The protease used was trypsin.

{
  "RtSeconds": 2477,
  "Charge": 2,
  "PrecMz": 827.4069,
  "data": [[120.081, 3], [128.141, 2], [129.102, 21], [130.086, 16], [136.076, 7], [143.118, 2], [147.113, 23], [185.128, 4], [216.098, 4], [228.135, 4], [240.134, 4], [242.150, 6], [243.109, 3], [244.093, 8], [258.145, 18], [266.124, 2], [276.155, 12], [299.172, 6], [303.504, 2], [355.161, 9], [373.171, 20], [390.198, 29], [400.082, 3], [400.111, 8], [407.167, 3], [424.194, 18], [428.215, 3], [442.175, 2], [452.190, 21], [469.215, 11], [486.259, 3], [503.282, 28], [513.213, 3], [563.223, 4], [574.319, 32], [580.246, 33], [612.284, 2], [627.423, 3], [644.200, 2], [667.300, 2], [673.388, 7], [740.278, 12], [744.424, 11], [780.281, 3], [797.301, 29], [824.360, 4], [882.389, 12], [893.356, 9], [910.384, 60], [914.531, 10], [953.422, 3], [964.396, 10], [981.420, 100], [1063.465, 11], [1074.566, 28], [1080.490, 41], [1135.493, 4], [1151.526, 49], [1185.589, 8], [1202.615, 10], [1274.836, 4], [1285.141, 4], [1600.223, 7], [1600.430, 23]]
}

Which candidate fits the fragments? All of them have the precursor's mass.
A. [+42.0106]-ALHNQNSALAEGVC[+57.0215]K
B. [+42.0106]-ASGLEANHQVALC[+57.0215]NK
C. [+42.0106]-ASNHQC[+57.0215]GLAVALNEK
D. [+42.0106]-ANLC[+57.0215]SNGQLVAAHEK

It is C, [+42.0106]-ASNHQC[+57.0215]GLAVALNEK. Matching b and y ions: 1 for A, 1 for B, 18 for C and 2 for D.

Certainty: very high
Annotation:
m/z 129.102: y1-H2O
m/z 130.086: y1-NH3
m/z 147.113: y1
m/z 185.128: int LA
m/z 216.098: int NE-CO
m/z 228.135: int LN
m/z 242.150: int GLA
m/z 244.093: int NE
m/z 258.145: y2-H2O
m/z 266.124: int HQ
m/z 276.155: y2
m/z 299.172: int ALN
m/z 373.171: y3-NH3
m/z 390.198: y3
m/z 424.194: a4
m/z 428.215: int ALNE
m/z 452.190: b4
m/z 486.259: y4-NH3
m/z 503.282: y4
m/z 563.223: b5-NH3
m/z 574.319: y5
m/z 580.246: b5
m/z 673.388: y6
m/z 740.278: b6
m/z 744.424: y7
m/z 797.301: b7
m/z 882.389: a8
m/z 893.356: b8-NH3
m/z 910.384: b8
m/z 914.531: y9
m/z 953.422: a9
m/z 964.396: b9-NH3
m/z 981.420: b9
m/z 1063.465: b10-NH3
m/z 1074.566: y10
m/z 1080.490: b10
m/z 1151.526: b11
m/z 1185.589: y11-NH3
m/z 1202.615: y11